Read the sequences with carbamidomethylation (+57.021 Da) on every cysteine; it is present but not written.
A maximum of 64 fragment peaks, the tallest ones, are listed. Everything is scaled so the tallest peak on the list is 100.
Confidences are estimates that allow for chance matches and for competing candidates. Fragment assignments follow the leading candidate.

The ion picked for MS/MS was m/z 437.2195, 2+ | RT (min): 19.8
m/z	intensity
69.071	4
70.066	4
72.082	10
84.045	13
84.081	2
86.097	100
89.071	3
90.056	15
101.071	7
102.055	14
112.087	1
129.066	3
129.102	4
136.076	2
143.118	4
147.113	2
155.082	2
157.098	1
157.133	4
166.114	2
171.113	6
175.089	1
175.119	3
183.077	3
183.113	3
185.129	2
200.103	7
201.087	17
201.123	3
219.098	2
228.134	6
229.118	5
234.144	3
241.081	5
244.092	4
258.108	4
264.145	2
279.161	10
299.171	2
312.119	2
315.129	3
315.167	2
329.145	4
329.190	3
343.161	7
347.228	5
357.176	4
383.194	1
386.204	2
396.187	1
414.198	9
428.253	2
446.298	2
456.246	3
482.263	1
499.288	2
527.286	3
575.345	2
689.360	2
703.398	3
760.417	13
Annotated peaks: 90.056 (y1 +A); 219.098 (y2 +E); 229.118 (b2 +ID); 357.176 (b4 +AG); 456.246 (b5 +V); 527.286 (b6 +A); 201.087 (y2-H2O); 329.145 (y3-H2O); 201.123 (a2); 428.253 (a5); 499.288 (a6); 129.066 (int AG); 129.102 (int GV-CO); 157.098 (int GV); 200.103 (int AQ); 244.092 (int DAG); 258.108 (int QE); 343.161 (int DAGV); 72.082 (imm V); 84.045 (imm E-H2O); 86.097 (imm L/I); 101.071 (imm Q); 102.055 (imm E)
Rank 1: IDAGVAQEA, probability 99%
Mods: none | Theoretical neutral mass: 872.4240 Da | Precursor error: +0.6 ppm | Backbone bonds with an ion: 6 of 8 | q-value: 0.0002 | Taxon: Caulobacter vibrioides | Precursor neutral mass: 872.424 Da
Further peaks fit a co-eluting peptide: IGGAEVLSK (2+), giving 147.113 (y1); 171.113 (b2); 228.134 (b3); 234.144 (y2); 299.171 (b4); 347.228 (y3); 446.298 (y4); 575.345 (y5); 703.398 (y7); 760.417 (y8)

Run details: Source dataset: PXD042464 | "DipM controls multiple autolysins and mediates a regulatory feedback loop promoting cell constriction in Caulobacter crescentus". Biological source: Caulobacter vibrioides. Enzyme used for proteolysis: trypsin. Instrument and fragmentation method: Q Exactive Plus, HCD.